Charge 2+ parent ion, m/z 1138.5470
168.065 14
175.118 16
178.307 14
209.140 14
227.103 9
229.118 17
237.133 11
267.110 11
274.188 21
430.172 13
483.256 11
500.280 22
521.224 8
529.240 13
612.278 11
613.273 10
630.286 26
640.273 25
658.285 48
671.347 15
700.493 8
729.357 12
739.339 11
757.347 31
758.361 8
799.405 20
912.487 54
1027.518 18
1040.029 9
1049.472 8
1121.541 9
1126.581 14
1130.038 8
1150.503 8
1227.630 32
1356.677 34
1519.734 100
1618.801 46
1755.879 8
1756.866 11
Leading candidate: EVYEHVYETVDIQGNPEVR
Assignment confidence: confident, 99%
Close rivals: -
Mods: none | Theoretical neutral mass: 2275.0757 Da | Matched intensity: 87% | Cleavages seen: 14 of 18 | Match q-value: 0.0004 | Observed mass: 2275.079 Da
Peak assignments:
mz,ion
175.118,y1
274.188,y2
500.280,y4
671.347,y6
799.405,y7
912.487,y8
1027.518,y9
1126.581,y10
1227.630,y11
1356.677,y12
1519.734,y13
1618.801,y14
1755.879,y15
229.118,b2
521.224,b4
658.285,b5
757.347,b6
1150.503,b9
739.339,b12 2+
483.256,y4-NH3
640.273,b5-H2O
630.286,a5
729.357,a6
1130.038,precursor-NH3 2+
209.140,internal-HV-CO
227.103,internal-PE
237.133,internal-HV
267.110,internal-EH
430.172,internal-YEH
529.240,internal-VYEH

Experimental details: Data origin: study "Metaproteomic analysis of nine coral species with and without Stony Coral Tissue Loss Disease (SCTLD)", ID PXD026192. Metaproteomic survey of the coral holobiont in nine reef-building coral species sampled as apparently healthy colonies or colonies with Stony Coral Tissue Loss Disease (SCTLD), to find molecular traits of disease progression shared across species. The runs here cover six species. Sample details: organism: Meandrina meandrites; material: coral nubbin (tissue with skeleton). The digestion used trypsin. Instrument: Orbitrap Fusion Lumos.